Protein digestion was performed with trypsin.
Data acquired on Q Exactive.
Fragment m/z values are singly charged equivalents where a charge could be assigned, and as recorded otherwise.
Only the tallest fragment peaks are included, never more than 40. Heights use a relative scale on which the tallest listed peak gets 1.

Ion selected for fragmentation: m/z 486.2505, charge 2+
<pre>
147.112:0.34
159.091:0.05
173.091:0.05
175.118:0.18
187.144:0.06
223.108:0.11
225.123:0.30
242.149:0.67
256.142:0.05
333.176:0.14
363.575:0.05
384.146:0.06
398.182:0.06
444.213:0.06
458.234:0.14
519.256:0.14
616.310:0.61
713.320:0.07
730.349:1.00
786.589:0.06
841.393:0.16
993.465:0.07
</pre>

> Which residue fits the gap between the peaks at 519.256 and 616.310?
The step is 97.054; proline (P) has residue mass 97.053 and matches it.

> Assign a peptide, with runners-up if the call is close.
LQNPWGEK - 99%

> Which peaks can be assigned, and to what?
y(1) (147.112), imm(W) (159.091), b(2)-NH3 (225.123), b(2) (242.149), y(3) (333.176), int. NPW (398.182), y(4) (519.256), y(5) (616.310), y(6)-NH3 (713.320), y(6) (730.349), y(7)-NH3 (841.393)

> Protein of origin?
Calpain-5 (tra-3, Q22036), residues 288 to 295.